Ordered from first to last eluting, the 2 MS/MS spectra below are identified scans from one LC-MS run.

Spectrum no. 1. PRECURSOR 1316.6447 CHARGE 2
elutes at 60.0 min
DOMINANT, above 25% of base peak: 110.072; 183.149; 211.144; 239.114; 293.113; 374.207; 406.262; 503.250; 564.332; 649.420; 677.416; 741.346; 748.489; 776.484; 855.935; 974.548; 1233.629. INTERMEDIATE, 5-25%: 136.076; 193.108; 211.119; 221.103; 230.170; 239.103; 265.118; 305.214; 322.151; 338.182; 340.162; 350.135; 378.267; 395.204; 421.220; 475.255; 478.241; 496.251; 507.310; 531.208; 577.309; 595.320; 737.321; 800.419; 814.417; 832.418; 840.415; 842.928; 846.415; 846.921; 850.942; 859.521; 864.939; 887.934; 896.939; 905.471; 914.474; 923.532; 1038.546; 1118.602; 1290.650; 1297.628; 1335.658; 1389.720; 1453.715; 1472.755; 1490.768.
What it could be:
  (tmtpro)-TTGIVM(ox)DSGDGVTHTVPIYEGY	confident, 99%
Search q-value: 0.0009
Neutral mass: 2631.275 Da
Termini: one end was not made by the enzyme
Identified fragments: 110.072: imm(H) | 136.076: imm(Y) | 183.149: internal-PI-CO | 211.119: internal-TH-CO | 211.144: internal-PI | 221.103: internal-TH-H2O | 239.103: y2 | 239.114: internal-TH | 265.118: internal-YE-CO | 293.113: internal-YE | 305.214: intact tag | 322.151: internal-THT-H2O | 338.182: internal-VTH | 340.162: internal-THT | 350.135: y3-H2O | 374.207: internal-PIY | 378.267: a1 | 395.204: internal-GVTH | 406.262: b1 | 503.250: internal-PIYE | 507.310: b2 | 531.208: y4 | 564.332: b3 | 649.420: a4 | 677.416: b4 | 741.346: y6 | 748.489: a5 | 776.484: b5 | 840.415: y7 | 846.415: b14 2+ | 846.921: b14 2+ iso1 | 859.521: b6-CH4SO | 887.934: b15-H2O 2+ | 896.939: b15 2+ | 974.548: b7-CH4SO | 1038.546: b7 | 1118.602: b9-CH4SO | 1233.629: b10-CH4SO | 1290.650: b11-CH4SO | 1297.628: b10 | 1335.658: y12 | 1389.720: b12-CH4SO | 1453.715: b12 | 1490.768: b13-CH4SO

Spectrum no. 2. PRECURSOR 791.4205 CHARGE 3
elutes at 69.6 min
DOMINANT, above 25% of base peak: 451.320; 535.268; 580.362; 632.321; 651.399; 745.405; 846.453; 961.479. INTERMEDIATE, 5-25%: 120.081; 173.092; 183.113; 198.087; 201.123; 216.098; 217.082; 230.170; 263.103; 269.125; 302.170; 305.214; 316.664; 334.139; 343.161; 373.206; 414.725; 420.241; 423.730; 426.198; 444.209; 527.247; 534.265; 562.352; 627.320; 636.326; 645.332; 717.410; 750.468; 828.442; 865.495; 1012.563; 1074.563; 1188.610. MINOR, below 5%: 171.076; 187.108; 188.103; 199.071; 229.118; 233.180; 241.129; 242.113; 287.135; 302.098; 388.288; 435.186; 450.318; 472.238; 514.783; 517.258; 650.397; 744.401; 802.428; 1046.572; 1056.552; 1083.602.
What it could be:
  (tmtpro)-DDPLTN(deam)LNTAFDVAEK(tmtpro)	confident, 99%
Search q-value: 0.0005
Protein: Alpha-actinin-1 (ACTN1, P12814)
Location: 199-214
Neutral mass: 2371.240 Da
Identified fragments: 120.081: imm(F) | 173.092: internal-TA | 188.103: internal-NT-CO | 198.087: internal-NT-H2O | 199.071: internal-TN(deam)-H2O | 201.123: internal-N(deam)L-CO | 216.098: internal-NT | 217.082: internal-TN(deam) | 229.118: internal-N(deam)L | 263.103: internal-FD | 269.125: internal-NTA-H2O | 287.135: internal-NTA | 305.214: intact tag | 334.139: internal-AFD | 343.161: internal-N(deam)LN | 420.241: b1 | 435.186: internal-TAFD | 444.209: internal-TN(deam)LN | 451.320: y1 | 517.258: b2-H2O | 535.268: b2 | 562.352: y2-H2O | 580.362: y2 | 632.321: b3 | 651.399: y3 | 717.410: a4 | 745.405: b4 | 750.468: y4 | 828.442: b5-H2O | 846.453: b5 | 865.495: y5 | 961.479: b6 | 1012.563: y6 | 1046.572: a7 | 1056.552: b7-H2O | 1074.563: b7 | 1083.602: y7 | 1188.610: b8

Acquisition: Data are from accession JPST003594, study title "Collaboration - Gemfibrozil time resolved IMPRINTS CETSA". organism=Homo sapiens. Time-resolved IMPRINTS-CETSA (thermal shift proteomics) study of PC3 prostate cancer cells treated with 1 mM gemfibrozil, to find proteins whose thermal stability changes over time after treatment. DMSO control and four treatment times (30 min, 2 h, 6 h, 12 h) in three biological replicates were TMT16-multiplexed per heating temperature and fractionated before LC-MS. Cleaved with trypsin. Instrument: Q Exactive, HCD.